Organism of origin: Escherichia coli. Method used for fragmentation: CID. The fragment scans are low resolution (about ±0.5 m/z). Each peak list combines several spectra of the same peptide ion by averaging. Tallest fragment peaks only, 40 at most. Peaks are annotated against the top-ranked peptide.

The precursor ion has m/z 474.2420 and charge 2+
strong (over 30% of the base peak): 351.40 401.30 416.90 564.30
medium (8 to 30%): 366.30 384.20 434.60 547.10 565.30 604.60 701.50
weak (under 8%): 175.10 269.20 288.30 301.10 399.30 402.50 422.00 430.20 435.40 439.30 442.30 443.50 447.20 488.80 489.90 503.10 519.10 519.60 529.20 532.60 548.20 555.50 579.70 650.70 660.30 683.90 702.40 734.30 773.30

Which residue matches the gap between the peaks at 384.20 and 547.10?
The gap is 162.90, which matches tyrosine (Y), residue mass 163.06.

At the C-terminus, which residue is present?
Arginine [R].

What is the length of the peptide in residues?
7 residues.

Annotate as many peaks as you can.
y1 +R = 175.10, y2 +I = 288.30, y3 +I = 401.30, y4 +Y = 564.30, y5 +H = 701.50, y5^2 = 351.40, y6^2 +M = 416.90, b3 +DMH = 384.20, b4 +Y = 547.10, b5 +I = 660.30, b6 +I = 773.30, b3-H2O = 366.30, b4-H2O = 529.20, y4+i = 565.30, y5+i = 702.40

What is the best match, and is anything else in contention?
DMHYIIR 99%

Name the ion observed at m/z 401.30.
The peak at m/z 401.30 belongs to y3, i.e. the last 3 residues (IIR), charge 1+.